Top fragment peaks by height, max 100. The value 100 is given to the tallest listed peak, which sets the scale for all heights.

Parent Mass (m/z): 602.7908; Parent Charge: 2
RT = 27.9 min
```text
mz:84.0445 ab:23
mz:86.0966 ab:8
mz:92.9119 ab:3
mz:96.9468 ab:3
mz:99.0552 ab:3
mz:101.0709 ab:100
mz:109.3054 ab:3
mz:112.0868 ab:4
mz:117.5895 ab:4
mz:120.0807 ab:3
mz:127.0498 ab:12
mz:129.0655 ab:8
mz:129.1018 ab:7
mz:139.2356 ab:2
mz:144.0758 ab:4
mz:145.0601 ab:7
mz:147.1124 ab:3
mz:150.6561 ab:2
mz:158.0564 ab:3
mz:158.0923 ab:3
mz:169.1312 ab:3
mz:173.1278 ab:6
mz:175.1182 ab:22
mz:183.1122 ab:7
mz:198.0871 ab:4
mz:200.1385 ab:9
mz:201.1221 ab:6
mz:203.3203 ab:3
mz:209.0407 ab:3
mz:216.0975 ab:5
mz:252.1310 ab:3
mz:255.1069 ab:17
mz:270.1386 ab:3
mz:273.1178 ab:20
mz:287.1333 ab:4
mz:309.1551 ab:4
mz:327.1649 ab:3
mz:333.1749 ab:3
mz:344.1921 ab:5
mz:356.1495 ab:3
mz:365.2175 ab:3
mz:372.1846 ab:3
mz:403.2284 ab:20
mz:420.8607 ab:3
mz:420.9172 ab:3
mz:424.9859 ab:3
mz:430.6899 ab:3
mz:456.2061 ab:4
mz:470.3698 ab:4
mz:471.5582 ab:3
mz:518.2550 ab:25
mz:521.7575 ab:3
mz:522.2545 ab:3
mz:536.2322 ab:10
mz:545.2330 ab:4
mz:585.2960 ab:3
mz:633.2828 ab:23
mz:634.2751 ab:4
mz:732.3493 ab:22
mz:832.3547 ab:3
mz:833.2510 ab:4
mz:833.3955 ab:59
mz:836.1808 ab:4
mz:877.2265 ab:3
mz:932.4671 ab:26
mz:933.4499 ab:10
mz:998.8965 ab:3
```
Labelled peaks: {"immonium Q": 101.0709, "y7": 833.3955, "y8": 932.4671, "y4": 518.2550, "immonium E-H2O": 84.0445, "y5": 633.2828, "y1": 175.1182, "y6": 732.3493, "b3": 273.1178, "y3": 403.2284, "b3-H2O": 255.1069, "b2-H2O": 127.0498, "b2": 145.0601, "internal VT-H2O": 183.1122, "internal VT": 201.1221, "internal VT-CO": 173.1278, "a4": 344.1921, "internal SQ": 216.0975, "immonium R-NH3": 112.0868, "internal SQ-H2O": 198.0871, "b5-NH3": 456.2061, "y2-NH3": 287.1333, "b4": 372.1846, "y9-NH3²⁺": 522.2545, "y1-NH3": 158.0923, "y9-H2O²⁺": 521.7575}
Proposed sequence: GSQVTVDDVER 99%
Intensity explained: 73% | Backbone bonds with an ion: 8 of 10 | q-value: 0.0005 | Source protein: Three-Cys-motif partner protein TcmP (NITMOv2_3048, A0A0K2GFT0) | Residues: 302-312 | Protein's organism: Nitrospira moscoviensis | Measured neutral mass: 1203.567 Da

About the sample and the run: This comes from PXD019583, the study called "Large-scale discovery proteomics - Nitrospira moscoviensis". Organism: Nitrospira moscoviensis. Experimental condition: run type: fraction series; strain: M-1; genome: NZ_CP011801.1; material: cells; medium: NOB mineral salts medium with nitrite; setting: membrane bioreactor, steady state; extract: soluble protein fraction, high pH reversed-phase fractionated; fraction: high pH fraction 1. Digestion: trypsin. The mass spectrometer used for acquisition was Q Exactive.